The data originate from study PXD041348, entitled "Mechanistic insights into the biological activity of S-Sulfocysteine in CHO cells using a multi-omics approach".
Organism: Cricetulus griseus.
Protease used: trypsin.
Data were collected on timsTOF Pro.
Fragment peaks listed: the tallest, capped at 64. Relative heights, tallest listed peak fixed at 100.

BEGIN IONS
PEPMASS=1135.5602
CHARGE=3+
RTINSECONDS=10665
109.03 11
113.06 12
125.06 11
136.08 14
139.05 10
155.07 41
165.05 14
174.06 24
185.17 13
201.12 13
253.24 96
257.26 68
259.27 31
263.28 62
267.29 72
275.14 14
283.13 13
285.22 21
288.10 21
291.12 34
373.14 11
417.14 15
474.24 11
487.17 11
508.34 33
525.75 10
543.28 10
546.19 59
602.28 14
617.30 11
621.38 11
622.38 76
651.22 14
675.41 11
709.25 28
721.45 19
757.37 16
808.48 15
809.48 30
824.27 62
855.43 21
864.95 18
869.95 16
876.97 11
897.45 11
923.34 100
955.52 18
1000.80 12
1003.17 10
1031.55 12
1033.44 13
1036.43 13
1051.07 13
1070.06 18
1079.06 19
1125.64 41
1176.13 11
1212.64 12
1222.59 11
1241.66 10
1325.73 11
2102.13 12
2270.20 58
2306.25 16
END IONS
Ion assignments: y2 +GK(+304.21) at 508.34, y3 +N at 622.38, y4 +V at 721.45, y5 +S at 808.48, y6 +M(+15.99) at 955.52, y8 +GI at 1125.64, y9 +S at 1212.64, y10 +L at 1325.73, y18²⁺ at 1079.06, y19 +L at 2270.20, y21²⁺ +IV at 1241.66, b1 +(+42.01)-M at 174.06, b2 +N at 288.10, b3 +E at 417.14, b4 +E at 546.19, b5 +Y at 709.25, b6 +D at 824.27, b7 +V at 923.34, b8 +I at 1036.43, y13-H2O²⁺ at 855.43, y18-H2O²⁺ at 1070.06, y20-H2O²⁺ at 1176.13, Y immonium at 136.08
Match: (+42.01)-MNEEYDVIVLGTGLTEC(+57.02)ILSGIM(+15.99)SVNGK(+304.21) (highly likely, 90%)
PTMs: acetylation on the N-terminus, carbamidomethylation on C17, oxidation on M23 and a TMTpro tag on K28
Chemical formula: C140[13C]7H243N33[15N]2O50S3
Calculated mass: 3403.6886 Da
Mass error: -8.7 ppm
Bonds covered: 18 of 27
Precursor neutral mass: 3403.659 Da
Order taken from the database: G11-I18, G21-I22, G27-K28